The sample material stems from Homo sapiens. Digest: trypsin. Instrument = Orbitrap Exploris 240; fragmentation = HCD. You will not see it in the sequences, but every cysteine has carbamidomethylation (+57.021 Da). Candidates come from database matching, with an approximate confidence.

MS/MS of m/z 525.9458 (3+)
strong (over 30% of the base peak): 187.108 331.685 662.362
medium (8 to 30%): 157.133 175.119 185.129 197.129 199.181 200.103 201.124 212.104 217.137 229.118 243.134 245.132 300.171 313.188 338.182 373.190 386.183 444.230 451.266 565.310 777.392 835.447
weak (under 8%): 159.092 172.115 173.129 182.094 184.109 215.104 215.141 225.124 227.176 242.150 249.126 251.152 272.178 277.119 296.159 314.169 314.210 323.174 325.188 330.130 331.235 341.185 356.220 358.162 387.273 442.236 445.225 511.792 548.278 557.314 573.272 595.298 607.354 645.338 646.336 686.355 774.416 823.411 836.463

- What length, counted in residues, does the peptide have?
  13 residues.

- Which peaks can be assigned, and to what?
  [(157.133, "internal AL-CO"), (175.119, "y1"), (184.109, "internal PN-CO"), (185.129, "internal AL"), (200.103, "internal QA"), (201.124, "internal LD-CO"), (212.104, "internal PN"), (215.141, "internal LE-CO"), (217.137, "a2"), (225.124, "internal LE-H2O"), (229.118, "internal LD"), (242.150, "internal IQ"), (243.134, "internal LE"), (245.132, "b2"), (296.159, "internal ALE-H2O"), (313.188, "internal IQA"), (314.169, "internal ALE"), (323.174, "y5-NH3²⁺"), (325.188, "internal PNL"), (331.685, "y5²⁺"), (338.182, "y2"), (356.220, "internal LEL"), (358.162, "internal ELD"), (373.190, "b3"), (444.230, "b4"), (451.266, "y3"), (548.278, "y4-NH3"), (557.314, "b5"), (565.310, "y4"), (645.338, "y5-NH3"), (662.362, "y5"), (686.355, "b6"), (777.392, "y6")]

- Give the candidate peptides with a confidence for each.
  MIQALELDPNLYR (prob. 99%)

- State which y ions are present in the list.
  y1, y2, y3, y4, y5 and y6.

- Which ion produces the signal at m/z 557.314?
  The m/z 557.314 peak is b5, meaning the first 5 residues (MIQAL), charge 1+.